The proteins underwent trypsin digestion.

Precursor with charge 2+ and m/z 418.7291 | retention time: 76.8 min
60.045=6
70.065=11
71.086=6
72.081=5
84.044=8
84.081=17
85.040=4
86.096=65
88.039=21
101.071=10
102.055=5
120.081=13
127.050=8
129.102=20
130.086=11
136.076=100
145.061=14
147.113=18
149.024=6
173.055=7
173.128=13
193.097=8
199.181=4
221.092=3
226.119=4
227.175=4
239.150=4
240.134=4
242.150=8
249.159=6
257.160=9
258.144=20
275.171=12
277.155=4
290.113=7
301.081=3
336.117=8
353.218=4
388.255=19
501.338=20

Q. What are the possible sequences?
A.
1) DGYLLQK (98%)

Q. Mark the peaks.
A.
ion	m/z
y1 +K	147.113
y2 +Q	275.171
y3 +L	388.255
y4 +L	501.338
b2 +DG	173.055
b3 +Y	336.117
y1-H2O	129.102
y1-NH3	130.086
y2-H2O	257.160
y2-NH3	258.144
a1	88.039
a2	145.061
internal-GY-CO	193.097
internal-LL-CO	199.181
internal-GY	221.092
internal-LL	227.175
internal-LQ	242.150
internal-YL-CO	249.159
internal-YL	277.155
imm. Q-NH3	84.044
imm. K-NH3	84.081
imm. L/I	86.096
imm. Q	101.071
imm. Y	136.076

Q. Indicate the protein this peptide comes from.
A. HAD-IA family hydrolase (HGK51_02910, A0ABD7CCS7, Helicobacter pylori), residues 285 to 291 (not unique: other genes encoding it, 37).

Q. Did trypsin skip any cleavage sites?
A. There are none.

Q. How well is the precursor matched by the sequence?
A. The calculated m/z comes out at 418.7293, for an error of -0.4 ppm.